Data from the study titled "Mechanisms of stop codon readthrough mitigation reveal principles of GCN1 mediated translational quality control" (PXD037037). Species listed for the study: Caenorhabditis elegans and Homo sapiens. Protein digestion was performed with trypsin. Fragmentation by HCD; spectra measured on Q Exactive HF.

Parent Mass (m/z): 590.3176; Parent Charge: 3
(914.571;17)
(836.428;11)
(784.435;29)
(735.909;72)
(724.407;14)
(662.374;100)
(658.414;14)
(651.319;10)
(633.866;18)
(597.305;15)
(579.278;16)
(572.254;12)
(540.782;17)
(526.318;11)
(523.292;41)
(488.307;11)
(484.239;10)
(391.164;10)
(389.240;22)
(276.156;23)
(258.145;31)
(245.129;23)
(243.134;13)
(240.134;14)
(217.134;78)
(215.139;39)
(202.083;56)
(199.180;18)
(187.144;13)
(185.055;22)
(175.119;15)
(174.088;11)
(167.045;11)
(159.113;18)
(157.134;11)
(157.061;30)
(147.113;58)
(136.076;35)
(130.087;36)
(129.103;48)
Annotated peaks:
129.10,y1-18
130.09,y1-17
147.11,y1
174.09,a2
185.06,b2-17
202.08,b2
215.14,int(LE-28)
217.13,int(PF-28)
243.13,int(LE)
245.13,int(PF)
258.15,y2-18
276.16,y2
389.24,y3
488.31,y4
523.29,y15(3+)
526.32,y9(2+)
633.87,y12(2+)
658.41,y6
662.37,y13(2+)
735.91,y14(2+)
784.44,y15(2+)
914.57,y8
Possible peptides: {"SNPFGGASHAK(cam)GIVLEK": "70%"}
Neutral mass: 1767.931 Da